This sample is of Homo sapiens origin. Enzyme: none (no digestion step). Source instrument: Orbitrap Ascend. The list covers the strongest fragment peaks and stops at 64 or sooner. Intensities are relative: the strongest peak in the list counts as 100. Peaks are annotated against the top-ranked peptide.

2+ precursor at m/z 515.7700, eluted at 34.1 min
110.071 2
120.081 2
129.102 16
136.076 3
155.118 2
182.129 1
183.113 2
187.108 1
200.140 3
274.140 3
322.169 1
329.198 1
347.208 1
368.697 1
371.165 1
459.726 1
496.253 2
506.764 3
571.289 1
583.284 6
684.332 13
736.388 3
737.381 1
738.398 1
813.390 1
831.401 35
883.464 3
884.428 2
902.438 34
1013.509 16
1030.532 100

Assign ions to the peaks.
1030.53 precursor; 831.40 y7; 902.44 y8; 684.33 y6; 583.28 y5; 506.76 precursor-H2O 2+; 200.14 b2; 120.08 imm F; 496.25 y4; 884.43 y8-H2O; 183.11 b2-NH3; 347.21 b3; 329.20 b3-H2O; 182.13 b2-H2O; 813.39 y7-H2O

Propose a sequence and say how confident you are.
KAFTSSRSF
Assignment confidence: very high

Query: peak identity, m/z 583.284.
m/z 583.284 is y5: the last 5 residues (SSRSF), charge 1+.